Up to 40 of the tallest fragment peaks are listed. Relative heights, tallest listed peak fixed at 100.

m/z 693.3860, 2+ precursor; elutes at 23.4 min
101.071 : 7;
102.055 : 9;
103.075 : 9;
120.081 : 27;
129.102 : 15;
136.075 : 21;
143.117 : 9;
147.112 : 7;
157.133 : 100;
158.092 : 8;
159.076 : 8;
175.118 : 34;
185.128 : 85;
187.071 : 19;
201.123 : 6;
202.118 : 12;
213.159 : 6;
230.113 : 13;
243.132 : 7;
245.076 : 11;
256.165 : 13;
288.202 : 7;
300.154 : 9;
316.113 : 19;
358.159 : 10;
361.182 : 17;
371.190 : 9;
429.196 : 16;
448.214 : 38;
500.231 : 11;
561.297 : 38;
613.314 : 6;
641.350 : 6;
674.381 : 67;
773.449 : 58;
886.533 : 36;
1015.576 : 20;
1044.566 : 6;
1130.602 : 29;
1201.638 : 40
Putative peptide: ALADELVLLSGER 99%
Modifications: none
Molecular formula: C60H104N16O21
Calculated monoisotopic mass: 1384.7562 Da
Precursor error: +0.9 ppm
Explained intensity: 84%
Bond coverage: 10 of 12
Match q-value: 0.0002
Neutral mass: 1384.757 Da
Ion assignments: [(102.055, "immonium E"), (157.133, "a2"), (158.092, "y1-NH3"), (159.076, "int. AD-CO"), (175.118, "y1"), (185.128, "b2"), (187.071, "int. AD"), (201.123, "int. LS"), (213.159, "int. LV"), (243.132, "int. EL"), (245.076, "int. DE"), (256.165, "b3"), (300.154, "int. LAD"), (316.113, "int. ADE"), (358.159, "int. DEL"), (361.182, "y3"), (371.190, "b4"), (429.196, "int. LADE"), (448.214, "y4"), (500.231, "b5"), (561.297, "y5"), (613.314, "b6"), (674.381, "y6"), (773.449, "y7"), (886.533, "y8"), (1015.576, "y9"), (1130.602, "y10"), (1201.638, "y11")]

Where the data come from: Digestion protease: trypsin. The peptide ions were fragmented by HCD; the mass spectrometer was Q Exactive HF.